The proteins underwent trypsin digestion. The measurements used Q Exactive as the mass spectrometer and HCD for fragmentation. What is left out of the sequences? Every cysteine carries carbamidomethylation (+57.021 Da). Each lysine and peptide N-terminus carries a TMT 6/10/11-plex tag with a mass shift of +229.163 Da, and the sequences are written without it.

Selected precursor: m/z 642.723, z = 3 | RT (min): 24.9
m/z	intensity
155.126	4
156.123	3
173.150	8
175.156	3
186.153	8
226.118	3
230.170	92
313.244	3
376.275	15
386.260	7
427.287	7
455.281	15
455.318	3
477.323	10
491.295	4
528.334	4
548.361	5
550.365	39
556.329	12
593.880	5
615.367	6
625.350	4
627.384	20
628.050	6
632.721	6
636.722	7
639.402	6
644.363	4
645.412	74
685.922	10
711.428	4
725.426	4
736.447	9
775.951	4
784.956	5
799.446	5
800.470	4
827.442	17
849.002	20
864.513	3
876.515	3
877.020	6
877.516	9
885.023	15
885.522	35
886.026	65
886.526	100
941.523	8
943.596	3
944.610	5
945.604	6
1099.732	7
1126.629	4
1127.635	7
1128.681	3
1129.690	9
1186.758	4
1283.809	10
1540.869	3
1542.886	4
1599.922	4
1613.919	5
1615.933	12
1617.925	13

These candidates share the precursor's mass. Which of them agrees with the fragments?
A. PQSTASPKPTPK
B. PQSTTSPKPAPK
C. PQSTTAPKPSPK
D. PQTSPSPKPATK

D, which is PQTSPSPKPATK. Matched fragment ions of the b and y series: 7 for A, 8 for B, 7 for C and 17 for D.

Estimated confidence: confident
Marked peaks: 230.170 is cleaved tag; 376.275 is y1; 427.287 is a2; 455.281 is b2; 477.323 is y2; 528.334 is a3; 548.361 is y3; 550.365 is y6++; 556.329 is b3; 593.880 is y7++; 625.350 is b4-H2O; 636.722 is prec-H2O+++; 639.402 is int(PSPK); 645.412 is y4; 685.922 is y9++; 725.426 is b10++; 736.447 is y10++; 775.951 is b11++; 799.446 is a6; 800.470 is y11++; 827.442 is b6; 1099.732 is y6; 1186.758 is y7; 1283.809 is y8